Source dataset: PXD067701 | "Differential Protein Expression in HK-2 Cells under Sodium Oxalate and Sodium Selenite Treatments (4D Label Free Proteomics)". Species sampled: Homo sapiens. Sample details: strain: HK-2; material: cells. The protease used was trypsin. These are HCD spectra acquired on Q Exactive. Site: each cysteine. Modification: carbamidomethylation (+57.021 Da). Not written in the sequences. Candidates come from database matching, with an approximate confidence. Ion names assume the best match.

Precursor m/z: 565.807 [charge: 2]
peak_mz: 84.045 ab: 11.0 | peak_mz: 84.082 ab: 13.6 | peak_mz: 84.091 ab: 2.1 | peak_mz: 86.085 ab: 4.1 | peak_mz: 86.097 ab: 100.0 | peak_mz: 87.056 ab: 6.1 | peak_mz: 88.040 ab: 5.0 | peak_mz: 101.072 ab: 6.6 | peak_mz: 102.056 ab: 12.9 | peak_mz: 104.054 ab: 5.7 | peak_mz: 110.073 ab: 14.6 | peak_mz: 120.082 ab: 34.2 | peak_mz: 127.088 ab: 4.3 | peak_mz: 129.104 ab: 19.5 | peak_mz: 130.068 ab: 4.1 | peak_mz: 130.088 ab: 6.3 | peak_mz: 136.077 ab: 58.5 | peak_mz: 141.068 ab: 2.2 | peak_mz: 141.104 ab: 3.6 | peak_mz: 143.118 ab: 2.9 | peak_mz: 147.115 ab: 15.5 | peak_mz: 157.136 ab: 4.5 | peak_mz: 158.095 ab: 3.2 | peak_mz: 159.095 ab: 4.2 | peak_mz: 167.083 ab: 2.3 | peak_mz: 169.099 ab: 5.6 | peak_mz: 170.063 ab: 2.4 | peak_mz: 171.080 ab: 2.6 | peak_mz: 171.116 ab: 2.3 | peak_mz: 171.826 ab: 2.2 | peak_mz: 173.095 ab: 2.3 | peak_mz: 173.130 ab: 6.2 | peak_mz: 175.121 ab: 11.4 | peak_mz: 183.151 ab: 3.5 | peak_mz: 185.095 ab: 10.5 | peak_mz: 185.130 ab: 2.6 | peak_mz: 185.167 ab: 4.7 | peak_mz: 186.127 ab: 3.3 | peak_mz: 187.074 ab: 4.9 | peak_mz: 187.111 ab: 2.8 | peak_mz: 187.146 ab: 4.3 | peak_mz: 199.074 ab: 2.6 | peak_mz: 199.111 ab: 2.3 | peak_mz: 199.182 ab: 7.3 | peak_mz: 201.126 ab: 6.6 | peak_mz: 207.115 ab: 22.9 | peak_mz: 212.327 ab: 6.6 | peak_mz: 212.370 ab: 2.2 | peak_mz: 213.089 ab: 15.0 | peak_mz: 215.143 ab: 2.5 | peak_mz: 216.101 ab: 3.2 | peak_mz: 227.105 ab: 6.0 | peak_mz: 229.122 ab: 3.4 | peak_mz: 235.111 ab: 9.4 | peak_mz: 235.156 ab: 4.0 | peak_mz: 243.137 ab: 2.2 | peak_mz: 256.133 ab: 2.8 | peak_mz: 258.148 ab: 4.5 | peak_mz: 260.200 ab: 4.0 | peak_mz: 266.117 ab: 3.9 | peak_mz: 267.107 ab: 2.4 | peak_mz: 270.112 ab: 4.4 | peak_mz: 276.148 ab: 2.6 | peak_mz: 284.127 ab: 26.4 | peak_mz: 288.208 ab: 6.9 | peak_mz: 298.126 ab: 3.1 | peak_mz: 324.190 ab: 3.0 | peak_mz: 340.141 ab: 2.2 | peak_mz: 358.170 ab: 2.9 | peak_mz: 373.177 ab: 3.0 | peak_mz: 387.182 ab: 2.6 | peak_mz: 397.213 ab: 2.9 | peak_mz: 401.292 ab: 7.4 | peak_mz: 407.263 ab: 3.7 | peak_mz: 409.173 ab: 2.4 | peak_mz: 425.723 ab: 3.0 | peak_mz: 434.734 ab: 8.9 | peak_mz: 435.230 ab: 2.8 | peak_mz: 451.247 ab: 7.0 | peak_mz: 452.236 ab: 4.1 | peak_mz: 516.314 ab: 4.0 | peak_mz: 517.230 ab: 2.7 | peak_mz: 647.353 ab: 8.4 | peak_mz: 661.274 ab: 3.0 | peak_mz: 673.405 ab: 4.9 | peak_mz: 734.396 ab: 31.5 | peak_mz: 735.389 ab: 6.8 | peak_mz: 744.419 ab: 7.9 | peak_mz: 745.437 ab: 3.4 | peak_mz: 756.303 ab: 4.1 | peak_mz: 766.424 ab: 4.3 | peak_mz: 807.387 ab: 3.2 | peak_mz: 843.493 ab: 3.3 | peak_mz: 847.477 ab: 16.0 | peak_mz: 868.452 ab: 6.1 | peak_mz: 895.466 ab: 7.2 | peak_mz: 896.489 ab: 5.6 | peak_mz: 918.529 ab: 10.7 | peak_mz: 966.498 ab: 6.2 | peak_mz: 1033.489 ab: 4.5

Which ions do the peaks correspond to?
| m/z | ion |
|---|---|
| 175.121 | y1 +R |
| 288.208 | y2 +L |
| 401.292 | y3 +L |
| 516.314 | y4 +D |
| 647.353 | y5 +M |
| 324.190 | y5++ |
| 734.396 | y6 +S |
| 847.477 | y7 +I |
| 918.529 | y8 +A |
| 213.089 | b2 +DP |
| 284.127 | b3 +A |
| 397.213 | b4 +I |
| 158.095 | y1-NH3 |
| 451.247 | y8-NH3++ |
| 266.117 | b3-H2O |
| 88.040 | a1 |
| 185.095 | a2 |
| 256.133 | a3 |
| 86.097 | imm L/I |
| 104.054 | imm M |

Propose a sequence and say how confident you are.
DPAISMDLLR
Est. probability: 99%
Other candidates: nothing close

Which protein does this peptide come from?
Deoxynucleotidyltransferase terminal-interacting protein 1 (DNTTIP1, Q9H147), residues 62 to 71.

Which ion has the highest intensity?
m/z 86.097, ion imm L/I, the immonium ion of leucine or isoleucine.

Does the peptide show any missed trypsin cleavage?
Missed sites: 0.